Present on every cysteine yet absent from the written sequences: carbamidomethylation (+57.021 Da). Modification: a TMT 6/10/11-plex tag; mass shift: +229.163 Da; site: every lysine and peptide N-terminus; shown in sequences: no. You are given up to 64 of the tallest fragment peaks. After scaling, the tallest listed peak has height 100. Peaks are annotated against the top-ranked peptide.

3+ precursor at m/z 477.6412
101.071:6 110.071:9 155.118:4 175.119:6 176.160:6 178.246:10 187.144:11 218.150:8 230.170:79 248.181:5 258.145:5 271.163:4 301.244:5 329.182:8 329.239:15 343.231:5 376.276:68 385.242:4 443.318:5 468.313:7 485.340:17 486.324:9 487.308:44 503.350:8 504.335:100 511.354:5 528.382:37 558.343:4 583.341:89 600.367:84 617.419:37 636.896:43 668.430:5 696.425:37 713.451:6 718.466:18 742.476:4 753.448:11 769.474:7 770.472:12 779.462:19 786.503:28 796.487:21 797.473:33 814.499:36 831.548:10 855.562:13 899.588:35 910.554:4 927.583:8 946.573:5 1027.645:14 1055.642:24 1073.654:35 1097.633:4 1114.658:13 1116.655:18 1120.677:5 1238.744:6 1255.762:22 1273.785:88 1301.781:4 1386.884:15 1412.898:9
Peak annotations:
mz,ion
376.276,y1
504.335,y2
617.419,y3
718.466,y4
831.548,y5
946.573,y6
329.239,b1
485.340,b2
600.367,b3
713.451,b4
814.499,b5
927.583,b6
1055.642,b7
486.324,y2-H2O
487.308,y2-NH3
468.313,b2-NH3
583.341,b3-NH3
696.425,b4-NH3
796.487,b5-H2O
797.473,b5-NH3
910.554,b6-NH3
301.244,a1
786.503,a5
899.588,a6
1027.645,a7
101.071,Imm-Q
230.170,cleaved tag
Match: VRDLTIQK
Conf.: confident, 99%
Other candidates: none in contention
PTMs: only the fixed ones
Mass error: -0.3 ppm
Bond coverage: 7 of 7
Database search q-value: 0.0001
Protein match: Aspartate--tRNA ligase, cytoplasmic (DARS1, P14868)
Organism: Homo sapiens
Residues whose order the peaks leave open: none

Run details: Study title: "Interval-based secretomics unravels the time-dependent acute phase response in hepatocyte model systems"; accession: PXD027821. This sample is of Homo sapiens origin. The sample: material: secretome (cell culture supernatant). Protease: trypsin. The mass spectrometer used for acquisition was Q Exactive.